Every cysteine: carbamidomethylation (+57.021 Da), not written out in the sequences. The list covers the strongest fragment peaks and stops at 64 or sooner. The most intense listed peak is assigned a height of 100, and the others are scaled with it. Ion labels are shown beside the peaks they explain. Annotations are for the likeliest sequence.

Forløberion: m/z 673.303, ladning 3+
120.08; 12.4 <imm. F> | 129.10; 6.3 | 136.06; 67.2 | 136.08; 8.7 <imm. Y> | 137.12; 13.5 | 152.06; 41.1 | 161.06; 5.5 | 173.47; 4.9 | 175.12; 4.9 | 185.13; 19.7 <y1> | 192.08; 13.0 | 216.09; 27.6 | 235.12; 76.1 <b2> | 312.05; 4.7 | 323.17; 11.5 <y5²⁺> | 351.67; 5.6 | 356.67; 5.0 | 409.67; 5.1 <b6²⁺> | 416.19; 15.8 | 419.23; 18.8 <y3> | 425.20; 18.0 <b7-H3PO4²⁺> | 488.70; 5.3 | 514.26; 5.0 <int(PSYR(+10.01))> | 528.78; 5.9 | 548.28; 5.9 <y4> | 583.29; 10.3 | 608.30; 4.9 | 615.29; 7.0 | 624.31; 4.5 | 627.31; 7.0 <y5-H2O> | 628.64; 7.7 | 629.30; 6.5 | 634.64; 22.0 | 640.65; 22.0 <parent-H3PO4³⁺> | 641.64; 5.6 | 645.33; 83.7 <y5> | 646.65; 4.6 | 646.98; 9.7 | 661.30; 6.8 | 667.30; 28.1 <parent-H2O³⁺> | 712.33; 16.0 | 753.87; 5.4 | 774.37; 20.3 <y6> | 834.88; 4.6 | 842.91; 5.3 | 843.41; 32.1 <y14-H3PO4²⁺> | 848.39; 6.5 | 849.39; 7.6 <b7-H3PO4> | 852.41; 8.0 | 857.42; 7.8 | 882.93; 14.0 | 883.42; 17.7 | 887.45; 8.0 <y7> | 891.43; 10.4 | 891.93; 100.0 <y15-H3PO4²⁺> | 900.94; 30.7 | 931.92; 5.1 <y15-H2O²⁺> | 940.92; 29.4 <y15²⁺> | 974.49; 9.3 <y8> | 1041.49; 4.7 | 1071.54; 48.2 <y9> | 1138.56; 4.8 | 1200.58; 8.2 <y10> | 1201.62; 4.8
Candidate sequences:
#1 HPSYR(+10.01)S(+79.97)EPSLEPESFR(+10.01), 55%
#2 HPS(+79.97)YR(+10.01)SEPSLEPESFR(+10.01), 40%
Too few site-determining ions to place the modification firmly.
Protein: Palmitoyltransferase ZDHHC5 (ZDHHC5, Q9C0B5) | Location: 393-408 | Protein's organism: Homo sapiens | Precursor neutral mass: 2016.887 Da

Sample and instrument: Biological source: Homo sapiens. Spectra were acquired on Orbitrap Fusion.